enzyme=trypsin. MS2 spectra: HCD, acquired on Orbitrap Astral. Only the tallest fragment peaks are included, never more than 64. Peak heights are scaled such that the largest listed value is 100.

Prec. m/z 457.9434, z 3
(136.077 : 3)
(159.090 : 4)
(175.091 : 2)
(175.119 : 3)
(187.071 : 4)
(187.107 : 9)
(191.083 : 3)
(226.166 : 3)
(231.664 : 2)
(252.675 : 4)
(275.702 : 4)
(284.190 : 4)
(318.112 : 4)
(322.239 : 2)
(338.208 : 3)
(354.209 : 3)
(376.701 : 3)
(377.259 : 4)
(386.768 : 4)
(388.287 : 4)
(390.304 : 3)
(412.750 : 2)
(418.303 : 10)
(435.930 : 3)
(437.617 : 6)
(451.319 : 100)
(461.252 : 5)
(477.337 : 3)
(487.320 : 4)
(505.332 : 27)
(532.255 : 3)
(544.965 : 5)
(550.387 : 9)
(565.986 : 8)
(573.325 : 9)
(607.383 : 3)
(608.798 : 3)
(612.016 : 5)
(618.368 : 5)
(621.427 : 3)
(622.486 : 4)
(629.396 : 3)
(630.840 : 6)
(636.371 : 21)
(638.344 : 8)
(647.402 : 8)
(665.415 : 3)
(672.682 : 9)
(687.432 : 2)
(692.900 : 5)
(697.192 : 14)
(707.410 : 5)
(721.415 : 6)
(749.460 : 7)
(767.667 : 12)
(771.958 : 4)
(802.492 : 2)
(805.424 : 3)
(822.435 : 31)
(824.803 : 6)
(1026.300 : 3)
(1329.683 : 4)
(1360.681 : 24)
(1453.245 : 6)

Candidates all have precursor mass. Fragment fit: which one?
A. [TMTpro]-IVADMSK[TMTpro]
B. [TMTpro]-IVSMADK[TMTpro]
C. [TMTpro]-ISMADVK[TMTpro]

It's C: [TMTpro]-ISMADVK[TMTpro]. How many b and y ions does each candidate match? 3 for A, 3 for B and 10 for C.

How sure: firm, 98%
Fragment annotation:
187.071 → int. AD
226.166 → y1++
275.702 → y2++
318.112 → int. MAD
390.304 → a1
418.303 → b1
451.319 → y1
477.337 → a2
487.320 → b2-H2O
505.332 → b2
550.387 → y2
618.368 → b3-H2O
636.371 → b3
647.402 → y3-H2O
665.415 → y3
707.410 → b4
822.435 → b5